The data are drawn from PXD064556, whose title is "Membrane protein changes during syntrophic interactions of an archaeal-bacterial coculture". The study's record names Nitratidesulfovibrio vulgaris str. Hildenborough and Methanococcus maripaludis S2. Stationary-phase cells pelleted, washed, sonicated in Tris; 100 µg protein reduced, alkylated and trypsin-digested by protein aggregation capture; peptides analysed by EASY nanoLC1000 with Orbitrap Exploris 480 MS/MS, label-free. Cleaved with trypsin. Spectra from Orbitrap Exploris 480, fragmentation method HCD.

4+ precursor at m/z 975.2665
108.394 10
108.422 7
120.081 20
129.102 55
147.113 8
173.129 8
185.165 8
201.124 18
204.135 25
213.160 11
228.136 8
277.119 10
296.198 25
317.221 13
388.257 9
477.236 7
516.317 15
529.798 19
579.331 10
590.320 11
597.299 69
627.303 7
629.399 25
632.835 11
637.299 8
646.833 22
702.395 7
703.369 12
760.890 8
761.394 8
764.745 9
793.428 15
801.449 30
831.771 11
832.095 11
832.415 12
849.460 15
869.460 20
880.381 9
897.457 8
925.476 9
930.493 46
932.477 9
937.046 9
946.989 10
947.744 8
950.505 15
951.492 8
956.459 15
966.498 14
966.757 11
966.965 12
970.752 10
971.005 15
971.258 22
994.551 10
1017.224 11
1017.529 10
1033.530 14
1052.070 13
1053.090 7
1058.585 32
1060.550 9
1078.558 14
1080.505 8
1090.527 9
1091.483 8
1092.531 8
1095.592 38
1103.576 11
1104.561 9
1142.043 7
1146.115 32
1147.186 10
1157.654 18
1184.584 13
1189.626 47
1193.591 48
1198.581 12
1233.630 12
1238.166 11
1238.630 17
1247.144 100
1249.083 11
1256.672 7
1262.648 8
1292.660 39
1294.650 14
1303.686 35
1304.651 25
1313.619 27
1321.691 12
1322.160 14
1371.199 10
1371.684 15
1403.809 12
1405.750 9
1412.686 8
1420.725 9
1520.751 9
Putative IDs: {"ISLFEKMTGADVIDSTSDDEKIVFVVKEGDIGAAIGK": "90%"}
Mass error: +10.3 ppm; Intensity explained: 73%; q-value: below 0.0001; Protein match: Probable transcription termination protein NusA (nusA, Q6LXI5); Position in protein: 13-49; Precursor neutral mass: 3897.037 Da; Order not shown by the fragments: L3-E5, K6-M7, G9-A10, E20-K21, F24-V25, G29-D30, G32-A33
Identified fragments: 1247.144 (y24^2+); 597.299 (b11^2+); 129.102 (y1-H2O); 1193.591 (b11); 1189.626 (y23^2+); 930.493 (y10); 1292.660 (b12); 1095.592 (y21^2+); 1303.686 (y25^2+); 1146.115 (y22^2+); 1058.585 (y11); 801.449 (y9); 204.135 (y2); 629.399 (y7); 296.198 (b3-H2O); 646.833 (b12^2+); 971.258 (prec-NH3^4+ isotope); 869.460 (y25^3+); 120.081 (Imm-F); 529.798 (y11^2+); 201.124 (b2); 1157.654 (y12); 1238.630 (y24-NH3^2+); 950.505 (b8); 849.460 (b7); 971.005 (prec-NH3^4+); 516.317 (y6); 793.428 (y23^3+); 1078.558 (b10); 317.221 (y3); 1052.070 (y20^2+); 703.369 (b13^2+); 1198.581 (b22^2+); 1403.809 (y14); 832.415 (b23^3+); 590.320 (b5); 213.160 (internal VI); 831.771 (y24^3+); 1103.576 (y32^3+); 994.551 (y19^2+); 1371.199 (b25^2+); 277.119 (internal FE); 946.989 (y36^4+); 579.331 (y12^2+); 970.752 (prec-H2O^4+); 388.257 (y4); 937.046 (y18^2+); 1420.725 (b26^2+); 1060.550 (b10-H2O); 1520.751 (b14); 1405.750 (b13); 147.113 (y1); 185.165 (internal VI-CO); 761.394 (b14^2+ isotope); 760.890 (b14^2+); 173.129 (a2); 1142.043 (b21^2+); 477.236 (internal SLFE); 702.395 (y14^2+)